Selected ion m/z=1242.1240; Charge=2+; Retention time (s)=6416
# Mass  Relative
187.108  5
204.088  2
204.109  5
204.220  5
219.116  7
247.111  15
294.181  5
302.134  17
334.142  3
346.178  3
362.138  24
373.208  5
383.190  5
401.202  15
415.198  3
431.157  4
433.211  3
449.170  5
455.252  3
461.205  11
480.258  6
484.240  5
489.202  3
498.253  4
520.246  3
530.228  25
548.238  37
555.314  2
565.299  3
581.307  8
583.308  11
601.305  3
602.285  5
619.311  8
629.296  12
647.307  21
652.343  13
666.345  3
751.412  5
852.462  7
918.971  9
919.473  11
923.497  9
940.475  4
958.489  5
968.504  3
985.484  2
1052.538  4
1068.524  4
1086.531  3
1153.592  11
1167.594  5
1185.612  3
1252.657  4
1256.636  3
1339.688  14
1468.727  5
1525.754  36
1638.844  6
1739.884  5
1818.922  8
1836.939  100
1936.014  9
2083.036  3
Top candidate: SVDVM[Oxidation]VPTLGESVTEATVATWFK
Chance of being right: 0.99
Other candidates: none
Modified residues: oxidation on M5
Chemical formula: C111H175N25O37S
Mass error: +1.3 ppm
Share of listed intensity explained: 88%
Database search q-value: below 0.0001
Protein: Dihydrolipoyllysine-residue succinyltransferase component of 2-oxoglutarate dehydrogenase complex (Pden_0554, A1AZH2)
Measured neutral mass: 2482.233 Da
Annotated peaks:
mz,ion
1836.939,y17
548.238,b5
1525.754,y14
530.228,b5-18
362.138,internal DVM[Oxidation]
647.307,b6
302.134,b3
247.111,internal VM[Oxidation]
401.202,b4
1339.688,y12
652.343,y5
629.296,b6-18
1153.592,y10
919.473,y17^2+ iso1
583.308,b6-64
461.205,internal VDVM[Oxidation]
918.971,y17^2+
1936.014,y18
923.497,y8
619.311,a6
581.307,y4
1818.922,y17-18
852.462,y7
219.116,internal VM[Oxidation]-28
1638.844,y15
480.258,y3
294.181,y2
373.208,a4
1468.727,y13
187.108,b2
1739.884,y16
484.240,b5-64
751.412,y6
383.190,b4-18
958.489,b9
1167.594,b12-64
1252.657,y11
1052.538,y9
498.253,internal PTLGE
940.475,b9-18
346.178,internal VM[Oxidation]V
968.504,y18^2+
520.246,a5
2083.036,y19

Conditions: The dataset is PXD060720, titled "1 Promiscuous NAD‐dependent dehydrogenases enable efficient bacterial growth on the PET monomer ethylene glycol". The sample comes from Paracoccus denitrificans SD1. The proteins underwent trypsin digestion. How were the spectra acquired? On Orbitrap Exploris 480, using HCD.